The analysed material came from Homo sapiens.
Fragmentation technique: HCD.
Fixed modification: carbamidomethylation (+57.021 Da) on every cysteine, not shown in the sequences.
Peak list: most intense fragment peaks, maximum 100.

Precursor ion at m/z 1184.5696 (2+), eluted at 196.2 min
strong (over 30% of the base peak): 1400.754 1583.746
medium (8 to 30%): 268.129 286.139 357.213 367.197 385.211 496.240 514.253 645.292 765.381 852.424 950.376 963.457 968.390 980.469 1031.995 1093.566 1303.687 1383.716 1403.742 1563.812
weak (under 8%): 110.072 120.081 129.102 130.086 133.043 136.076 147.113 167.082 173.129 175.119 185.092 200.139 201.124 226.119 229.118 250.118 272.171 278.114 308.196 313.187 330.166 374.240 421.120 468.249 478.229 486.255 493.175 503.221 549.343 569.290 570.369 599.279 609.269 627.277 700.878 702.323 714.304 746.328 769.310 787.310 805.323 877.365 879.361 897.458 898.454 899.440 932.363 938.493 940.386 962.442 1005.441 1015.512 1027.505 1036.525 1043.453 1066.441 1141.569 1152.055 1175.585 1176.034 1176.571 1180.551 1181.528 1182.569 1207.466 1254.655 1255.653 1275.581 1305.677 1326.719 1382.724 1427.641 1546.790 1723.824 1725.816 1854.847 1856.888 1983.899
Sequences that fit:
* PSTVEMCYPPIIQSGGNYNLK | 99%
Elemental formula: C104H162N26O33S2; Protein: FACT complex subunit SPT16 (SUPT16H, Q9Y5B9); Protein positions: 236-256; Taxon: Homo sapiens; Precursor neutral mass: 2367.125 Da
Identified fragments: 129.102: y1-H2O, 130.086: y1-NH3, 133.043: imm(C(cam)), 136.076: imm(Y), 147.113: y1, 167.082: b2-H2O, 173.129: int(TV-CO), 185.092: b2, 201.124: int(TV), 229.118: int(VE), 250.118: int(NY-CO), 268.129: b3-H2O, 278.114: int(NY), 286.139: b3, 308.196: int(PPI), 330.166: int(TVE), 357.213: y3-NH3, 367.197: b4-H2O, 374.240: y3, 385.211: b4, 421.120: int(EMC), 486.255: a5, 496.240: b5-H2O, 514.253: b5, 549.343: int(PPIIQ), 627.277: b6-H2O, 645.292: b6, 700.878: y13++, 765.381: y7, 787.310: b7-H2O, 805.323: b7, 852.424: y8, 940.386: a8, 950.376: b8-H2O, 963.457: y9-NH3, 968.390: b8, 980.469: y9, 1093.566: y10, 1175.585: precursor-H2O++, 1176.034: precursor-NH3++, 1275.581: b11, 1303.687: y12, 1382.724: y13-H2O, 1383.716: y13-NH3, 1400.754: y13, 1546.790: y14-NH3, 1563.812: y14, 1723.824: y15, 1983.899: y17